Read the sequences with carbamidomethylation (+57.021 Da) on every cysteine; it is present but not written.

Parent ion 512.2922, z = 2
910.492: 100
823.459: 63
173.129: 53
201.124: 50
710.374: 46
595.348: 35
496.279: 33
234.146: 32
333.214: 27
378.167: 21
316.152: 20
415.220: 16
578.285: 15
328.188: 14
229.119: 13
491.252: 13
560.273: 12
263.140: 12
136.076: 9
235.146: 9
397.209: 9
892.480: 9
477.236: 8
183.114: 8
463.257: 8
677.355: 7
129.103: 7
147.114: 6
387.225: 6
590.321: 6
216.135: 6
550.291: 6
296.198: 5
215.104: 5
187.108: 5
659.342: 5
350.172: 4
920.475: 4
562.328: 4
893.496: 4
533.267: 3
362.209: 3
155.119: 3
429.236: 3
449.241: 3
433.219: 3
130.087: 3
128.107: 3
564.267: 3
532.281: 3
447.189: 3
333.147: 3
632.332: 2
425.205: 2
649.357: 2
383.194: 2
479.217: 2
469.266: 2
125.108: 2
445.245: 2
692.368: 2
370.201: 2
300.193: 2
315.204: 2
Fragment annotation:
mz,ion
910.49,y(8)
823.46,y(7)
173.13,a(2)
201.12,b(2)
710.37,y(6)
595.35,y(5)
496.28,y(4)
234.15,y(2)
333.21,y(3)
378.17,internal DVY
316.15,internal SLD
415.22,internal SLDV
328.19,internal LDV
229.12,internal LD
491.25,internal LDVY
263.14,internal VY
136.08,Imm-Y
235.15,internal VY-CO
892.48,y(8)-H2O
477.24,internal DVYV
183.11,b(2)-H2O
129.10,y(1)-H2O
147.11,y(1)
216.14,y(2)-H2O
296.20,b(3)-H2O
215.10,internal DV
187.11,internal VS
350.17,internal YVS
362.21,internal VYV
429.24,b(4)
449.24,internal VYVS
130.09,y(1)-NH3
692.37,y(6)-H2O
315.20,y(3)-H2O
Proposed sequence: ISLDVYVSK (confident)
Modifications: none
Molecular formula: C47H78N10O15
Precursor error: +4.9 ppm
Backbone bonds with an ion: 8 of 8
Protein: Inositol polyphosphate 5-phosphatase OCRL (OCRL, Q01968)
Order not shown by the fragments: none

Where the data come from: Sampled organism(s): Homo sapiens. Fragmentation used: HCD.